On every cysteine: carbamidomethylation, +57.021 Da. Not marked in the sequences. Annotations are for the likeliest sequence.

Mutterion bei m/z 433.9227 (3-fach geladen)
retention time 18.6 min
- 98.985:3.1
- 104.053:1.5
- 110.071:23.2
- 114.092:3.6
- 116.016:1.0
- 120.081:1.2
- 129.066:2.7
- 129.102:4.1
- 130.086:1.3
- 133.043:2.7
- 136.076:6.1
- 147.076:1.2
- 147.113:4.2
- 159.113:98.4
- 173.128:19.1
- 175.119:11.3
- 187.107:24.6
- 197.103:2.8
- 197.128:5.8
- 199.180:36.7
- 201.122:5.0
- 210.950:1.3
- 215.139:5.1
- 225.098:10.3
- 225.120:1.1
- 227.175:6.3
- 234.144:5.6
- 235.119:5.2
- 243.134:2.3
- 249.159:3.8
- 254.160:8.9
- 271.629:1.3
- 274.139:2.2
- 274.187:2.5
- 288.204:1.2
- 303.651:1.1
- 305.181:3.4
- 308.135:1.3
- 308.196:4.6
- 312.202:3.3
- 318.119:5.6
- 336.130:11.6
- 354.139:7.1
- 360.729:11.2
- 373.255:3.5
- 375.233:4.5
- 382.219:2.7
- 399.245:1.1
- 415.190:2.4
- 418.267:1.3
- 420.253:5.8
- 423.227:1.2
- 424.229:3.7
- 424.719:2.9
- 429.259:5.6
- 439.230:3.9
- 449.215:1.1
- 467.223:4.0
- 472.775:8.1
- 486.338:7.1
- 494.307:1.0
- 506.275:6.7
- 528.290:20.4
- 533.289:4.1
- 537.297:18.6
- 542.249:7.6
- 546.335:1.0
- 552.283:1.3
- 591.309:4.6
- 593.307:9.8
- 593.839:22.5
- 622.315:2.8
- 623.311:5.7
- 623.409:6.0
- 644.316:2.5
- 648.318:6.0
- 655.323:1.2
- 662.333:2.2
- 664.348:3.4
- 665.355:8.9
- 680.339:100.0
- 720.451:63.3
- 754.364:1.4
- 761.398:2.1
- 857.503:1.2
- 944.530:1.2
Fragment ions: y1 at 175.119; y2 at 274.187; y3 at 373.255; y4 at 486.338; y5^2+ at 312.202; y6 at 720.451; y6^2+ at 360.729; y7 at 857.503; y7^2+ at 429.259; y8^2+ at 472.775; y9^2+ at 537.297; y10^2+ at 593.839; b2 at 227.175; y9-H2O^2+ at 528.290; a2 at 199.180; internal ESH-H2O at 336.130; internal ESH at 354.139; internal IESH at 467.223; immonium H at 110.071
Best candidate: IIESHPHLVVR, confident, 99%
Mods: none
Formula: C59H98N18O15
Error: +0.3 ppm
Specificity: one end was not made by the enzyme
Order taken from the database: none

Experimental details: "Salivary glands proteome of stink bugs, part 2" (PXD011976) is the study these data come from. Sample: Nezara viridula. Sample details: material: salivary glands; sex and stage: mature female; extract: soluble protein extract, trypsin digest. Peptides were generated by digestion with trypsin. The peptides were measured on Q Exactive Plus.